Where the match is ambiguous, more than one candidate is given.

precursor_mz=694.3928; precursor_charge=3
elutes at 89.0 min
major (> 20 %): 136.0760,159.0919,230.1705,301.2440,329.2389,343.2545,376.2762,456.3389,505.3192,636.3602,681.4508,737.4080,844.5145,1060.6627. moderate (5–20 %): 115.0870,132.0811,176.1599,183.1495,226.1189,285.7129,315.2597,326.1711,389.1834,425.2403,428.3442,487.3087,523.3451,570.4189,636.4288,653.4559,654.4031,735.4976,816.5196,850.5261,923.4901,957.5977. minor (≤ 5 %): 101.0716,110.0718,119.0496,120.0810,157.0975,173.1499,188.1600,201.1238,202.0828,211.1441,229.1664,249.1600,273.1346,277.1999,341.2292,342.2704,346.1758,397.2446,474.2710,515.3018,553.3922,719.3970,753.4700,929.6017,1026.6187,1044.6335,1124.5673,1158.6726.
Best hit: [TMT6plex]-ILPQYLSNWTMEK[TMT6plex]
Est. probability: 99%
Could also be: none
Modifications: a TMT 6/10/11-plex tag on the N-terminus and a TMT 6/10/11-plex tag on K13
Calculated monoisotopic mass: 2080.1433 Da
Precursor mass error: +6.4 ppm
Explained intensity: 78%
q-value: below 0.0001
Source protein: Apoptosis-inducing factor 1, mitochondrial (Aifm1, Q9Z0X1)
Residues: 342-354
Taxon: Mus musculus
Neutral mass: 2080.157 Da
Order taken from the database: none
Peaks accounted for: Q immonium at 101.0716, Y immonium at 136.0760, W immonium at 159.0919, internal LP-CO at 183.1495, internal LS at 201.1238, internal SN at 202.0828, internal LP at 211.1441, internal PQ at 226.1189, cleaved tag at 230.1705, a1 at 315.2597, b1 at 343.2545, y1 at 376.2762, internal PQY at 389.1834, a2 at 428.3442, b2 at 456.3389, y2-H2O at 487.3087, y2 at 505.3192, b3 at 553.3922, y3 at 636.3602, a4 at 653.4559, b4 at 681.4508, y4-H2O at 719.3970, y4 at 737.4080, a5 at 816.5196, b5 at 844.5145, y5 at 923.4901, a6 at 929.6017, b6 at 957.5977, b7-H2O at 1026.6187, b7 at 1044.6335, y7 at 1124.5673, b8 at 1158.6726
Another precursor seems to contribute: [TMT6plex]-VPLDVIFK[TMT6plex] (2+), giving y2 at 523.3451, y3 at 636.4288, b4 at 654.4031, y4 at 735.4976, b5 at 753.4700, y5 at 850.5261, y7 at 1060.6627

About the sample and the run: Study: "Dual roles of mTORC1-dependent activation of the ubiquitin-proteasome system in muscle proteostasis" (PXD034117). Organism of origin: Mus musculus. Peptides were generated by digestion with trypsin. The data come from Q Exactive HF.